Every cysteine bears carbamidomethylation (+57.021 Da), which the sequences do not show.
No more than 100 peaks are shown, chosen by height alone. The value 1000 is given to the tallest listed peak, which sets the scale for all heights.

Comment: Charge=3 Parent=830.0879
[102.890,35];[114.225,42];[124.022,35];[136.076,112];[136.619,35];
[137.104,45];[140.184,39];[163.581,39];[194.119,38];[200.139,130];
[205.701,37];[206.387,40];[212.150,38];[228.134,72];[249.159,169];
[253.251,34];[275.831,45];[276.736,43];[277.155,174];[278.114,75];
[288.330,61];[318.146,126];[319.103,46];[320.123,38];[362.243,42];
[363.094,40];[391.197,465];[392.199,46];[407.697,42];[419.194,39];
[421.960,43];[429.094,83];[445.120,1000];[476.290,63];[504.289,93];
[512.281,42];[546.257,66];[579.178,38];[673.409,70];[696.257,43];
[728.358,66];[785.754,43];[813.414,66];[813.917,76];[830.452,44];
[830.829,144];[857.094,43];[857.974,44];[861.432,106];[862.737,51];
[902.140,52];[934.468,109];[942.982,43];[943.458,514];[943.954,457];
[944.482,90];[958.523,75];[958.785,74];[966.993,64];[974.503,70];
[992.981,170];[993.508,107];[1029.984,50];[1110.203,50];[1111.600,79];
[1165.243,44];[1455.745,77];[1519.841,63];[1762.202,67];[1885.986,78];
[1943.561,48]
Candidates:
1. LYNIVPYGIDATGHIDYADLEK(+8) (prob. 0.90)
Calculated mass: 2487.2413 Da | Explained intensity: 44% | Bonds covered: 8 of 21 | Organism: Escherichia coli | Observed mass: 2487.242 Da
Matched peaks:
| m/z | ion |
|---|---|
| 512.281 | y4 |
| 974.503 | y8 |
| 728.358 | y13++ |
| 813.414 | y15++ +GI |
| 943.458 | y17++ +PY |
| 992.981 | y18++ +V |
| 277.155 | b2 +LY |
| 391.197 | b3 +N |
| 504.289 | b4 +I |
| 934.468 | y17-H2O++ |
| 944.482 | b17-H2O++ |
| 249.159 | a2 |
| 476.290 | a4 |
| 318.146 | internal PYG |
| 546.257 | internal PYGID |
| 136.076 | imm Y |
| 392.199 | b3 13C |
| 813.917 | y15++ 13C |
| 943.954 | y17++ 13C |

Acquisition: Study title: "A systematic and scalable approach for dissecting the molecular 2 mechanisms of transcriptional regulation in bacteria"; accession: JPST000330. The sample comes from Escherichia coli. SILAC-labelled E. coli lysates were enriched for proteins binding immobilised promoter DNA versus scrambled DNA, digested and analysed by LC-MS/MS on an LTQ Orbitrap Elite. The proteins had been digested by trypsin. Fragmentation by HCD; spectra measured on LTQ Orbitrap Elite.